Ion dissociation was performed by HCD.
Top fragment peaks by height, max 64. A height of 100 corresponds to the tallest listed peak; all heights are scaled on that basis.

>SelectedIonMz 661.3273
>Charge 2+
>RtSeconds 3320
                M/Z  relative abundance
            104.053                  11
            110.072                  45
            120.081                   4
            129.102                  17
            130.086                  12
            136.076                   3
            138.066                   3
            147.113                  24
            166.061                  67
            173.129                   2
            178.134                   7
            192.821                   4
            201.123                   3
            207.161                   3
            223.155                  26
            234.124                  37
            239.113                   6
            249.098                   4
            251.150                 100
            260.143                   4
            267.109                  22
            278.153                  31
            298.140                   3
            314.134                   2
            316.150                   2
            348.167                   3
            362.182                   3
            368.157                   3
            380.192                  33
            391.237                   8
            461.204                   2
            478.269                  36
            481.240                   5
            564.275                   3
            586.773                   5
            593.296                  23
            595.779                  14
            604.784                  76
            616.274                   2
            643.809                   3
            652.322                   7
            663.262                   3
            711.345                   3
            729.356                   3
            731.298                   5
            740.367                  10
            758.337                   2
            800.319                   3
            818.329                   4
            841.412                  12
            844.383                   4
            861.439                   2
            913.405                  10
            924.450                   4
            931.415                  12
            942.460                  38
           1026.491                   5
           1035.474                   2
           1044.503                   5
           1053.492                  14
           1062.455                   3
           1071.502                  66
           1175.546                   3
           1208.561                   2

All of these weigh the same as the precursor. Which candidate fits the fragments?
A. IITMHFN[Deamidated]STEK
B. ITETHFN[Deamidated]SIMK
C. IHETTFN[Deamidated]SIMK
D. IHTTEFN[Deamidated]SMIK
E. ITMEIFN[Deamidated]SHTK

Final answer: C, IHETTFN[Deamidated]SIMK.

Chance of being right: 99%
Ion assignments:
| m/z | ion |
|---|---|
| 147.11 | y1 |
| 278.15 | y2 |
| 391.24 | y3 |
| 478.27 | y4 |
| 593.30 | y5 |
| 740.37 | y6 |
| 841.41 | y7 |
| 942.46 | y8 |
| 1071.50 | y9 |
| 1208.56 | y10 |
| 604.78 | y10^2+ |
| 251.15 | b2 |
| 380.19 | b3 |
| 481.24 | b4 |
| 729.36 | b6 |
| 844.38 | b7 |
| 931.42 | b8 |
| 1044.50 | b9 |
| 1175.55 | b10 |
| 129.10 | y1-H2O |
| 130.09 | y1-NH3 |
| 260.14 | y2-H2O |
| 924.45 | y8-H2O |
| 1053.49 | y9-H2O |
| 595.78 | y10-H2O^2+ |
| 362.18 | b3-H2O |
| 564.28 | b5-H2O |
| 711.35 | b6-H2O |
| 913.41 | b8-H2O |
| 1026.49 | b9-H2O |
| 223.16 | a2 |
| 652.32 | precursor-H2O^2+ |
| 173.13 | int. SI-CO |
| 201.12 | int. SI |
| 239.11 | int. HE-CO |
| 249.10 | int. HE-H2O |
| 267.11 | int. HE |
| 298.14 | int. N[Deamidated]SI-H2O |
| 316.15 | int. N[Deamidated]SI |
| 368.16 | int. HET |
| 104.05 | immonium M |
| 110.07 | immonium H |
| 120.08 | immonium F |